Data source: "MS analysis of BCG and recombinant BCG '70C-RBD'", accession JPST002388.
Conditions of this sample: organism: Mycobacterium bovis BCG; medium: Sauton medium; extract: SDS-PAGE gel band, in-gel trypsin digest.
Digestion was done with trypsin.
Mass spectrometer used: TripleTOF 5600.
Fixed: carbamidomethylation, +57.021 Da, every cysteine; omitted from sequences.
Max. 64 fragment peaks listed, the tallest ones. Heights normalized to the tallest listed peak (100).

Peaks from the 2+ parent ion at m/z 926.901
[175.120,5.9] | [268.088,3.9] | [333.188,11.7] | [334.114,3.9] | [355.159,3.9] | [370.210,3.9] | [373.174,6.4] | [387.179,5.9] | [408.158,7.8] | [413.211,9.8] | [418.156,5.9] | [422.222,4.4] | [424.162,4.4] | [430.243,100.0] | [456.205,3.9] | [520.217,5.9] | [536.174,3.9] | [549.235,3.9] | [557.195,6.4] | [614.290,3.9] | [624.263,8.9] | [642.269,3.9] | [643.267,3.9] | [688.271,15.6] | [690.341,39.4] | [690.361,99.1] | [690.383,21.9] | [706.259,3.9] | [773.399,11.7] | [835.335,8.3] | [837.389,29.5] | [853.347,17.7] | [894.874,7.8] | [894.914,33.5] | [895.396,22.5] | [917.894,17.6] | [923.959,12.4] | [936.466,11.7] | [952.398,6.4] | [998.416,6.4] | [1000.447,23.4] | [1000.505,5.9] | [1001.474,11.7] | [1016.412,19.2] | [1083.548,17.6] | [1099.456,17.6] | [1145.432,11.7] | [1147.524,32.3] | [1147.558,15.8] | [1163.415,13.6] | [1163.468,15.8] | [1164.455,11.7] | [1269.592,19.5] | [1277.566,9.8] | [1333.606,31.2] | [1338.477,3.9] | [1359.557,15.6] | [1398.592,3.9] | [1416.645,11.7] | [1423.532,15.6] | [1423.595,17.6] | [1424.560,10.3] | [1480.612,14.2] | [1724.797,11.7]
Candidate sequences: {"LGSDM[Oxidation]GEFYM[Oxidation]PYPGTR": "99%"}
Elemental formula: C81H117N19O27S2; Explained intensity: 58%; Bond coverage: 9 of 15; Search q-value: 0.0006; Neutral mass: 1851.787 Da; Order not shown by the fragments: L1-D4, G6-E7, P11-Y12, G14-T15
Labelled peaks: 175.12 (y1); 333.19 (y3); 355.16 (b4-H2O); 373.17 (b4); 408.16 (internal YM[Oxidation]P); 413.21 (y4-NH3); 430.24 (y4); 520.22 (b5); 688.27 (b7-H2O); 690.36 (y6); 706.26 (b7); 773.40 (y7-CH4SO); 835.34 (b8-H2O); 837.39 (y7); 853.35 (b8); 917.89 (prec-H2O++); 936.47 (y8-CH4SO); 1000.45 (y8); 1016.41 (b9); 1145.43 (b10-H2O); 1147.52 (y9); 1269.59 (y11-CH4SO); 1333.61 (y11); 1359.56 (b12-CH4SO); 1423.53 (b12); 1480.61 (y12)